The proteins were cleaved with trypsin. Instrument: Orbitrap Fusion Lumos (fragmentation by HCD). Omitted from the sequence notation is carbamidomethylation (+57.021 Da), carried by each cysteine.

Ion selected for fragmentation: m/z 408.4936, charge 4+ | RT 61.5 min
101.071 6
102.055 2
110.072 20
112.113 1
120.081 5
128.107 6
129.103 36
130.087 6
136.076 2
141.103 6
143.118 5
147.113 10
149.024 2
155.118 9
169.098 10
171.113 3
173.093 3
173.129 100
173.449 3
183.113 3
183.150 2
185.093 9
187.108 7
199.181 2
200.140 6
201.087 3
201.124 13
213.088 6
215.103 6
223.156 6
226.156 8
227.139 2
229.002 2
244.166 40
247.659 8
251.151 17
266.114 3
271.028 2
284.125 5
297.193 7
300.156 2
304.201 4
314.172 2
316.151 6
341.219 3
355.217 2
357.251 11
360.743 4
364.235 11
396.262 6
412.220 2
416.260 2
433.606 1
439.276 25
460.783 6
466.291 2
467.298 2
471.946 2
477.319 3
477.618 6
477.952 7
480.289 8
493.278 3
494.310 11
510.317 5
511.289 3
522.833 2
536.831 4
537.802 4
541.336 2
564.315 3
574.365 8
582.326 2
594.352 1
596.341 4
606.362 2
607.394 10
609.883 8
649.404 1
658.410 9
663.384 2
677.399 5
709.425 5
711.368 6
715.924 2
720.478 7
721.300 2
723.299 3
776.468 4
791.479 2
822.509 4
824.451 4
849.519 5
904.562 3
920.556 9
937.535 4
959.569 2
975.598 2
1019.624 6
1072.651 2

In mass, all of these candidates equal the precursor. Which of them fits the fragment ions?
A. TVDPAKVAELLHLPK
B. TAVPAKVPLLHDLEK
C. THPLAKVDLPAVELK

Choice A, TVDPAKVAELLHLPK.

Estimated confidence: secure, 99%
Fragment assignments:
| m/z | ion |
|---|---|
| 147.11 | y1 |
| 244.17 | y2 |
| 357.25 | y3 |
| 494.31 | y4 |
| 247.66 | y4^2+ |
| 607.39 | y5 |
| 304.20 | y5^2+ |
| 720.48 | y6 |
| 360.74 | y6^2+ |
| 849.52 | y7 |
| 920.56 | y8 |
| 460.78 | y8^2+ |
| 1019.62 | y9 |
| 510.32 | y9^2+ |
| 574.37 | y10^2+ |
| 609.88 | y11^2+ |
| 658.41 | y12^2+ |
| 439.28 | y12^3+ |
| 715.92 | y13^2+ |
| 477.62 | y13^3+ |
| 201.12 | b2 |
| 316.15 | b3 |
| 129.10 | y1-H2O |
| 130.09 | y1-NH3 |
| 226.16 | y2-H2O |
| 227.14 | y2-NH3 |
| 416.26 | y7-H2O^2+ |
| 649.40 | y12-H2O^2+ |
| 183.11 | b2-H2O |
| 173.13 | a2 |
| 141.10 | int PA-CO |
| 143.12 | int VA-CO |
| 169.10 | int PA |
| 171.11 | int VA |
| 173.09 | int AE-CO |
| 185.09 | int DP-CO |
| 187.11 | int VD-CO |
| 200.14 | int AK |
| 201.09 | int AE |
| 213.09 | int DP |
| 215.10 | int VD |
| 223.16 | int LH-CO |
| 251.15 | int LH |
| 284.13 | int DPA |
| 297.19 | int PAK |
| 300.16 | int VAE |
| 314.17 | int AEL |
| 364.24 | int LLH |
| 396.26 | int PAKV |
| 412.22 | int DPAK |
| 467.30 | int PAKVA |
| 477.32 | int LLHL |
| 493.28 | int ELLH |
| 596.34 | int PAKVAE |
| 102.06 | immonium E |
| 110.07 | immonium H |
| 477.95 | y13^3+ M+1 |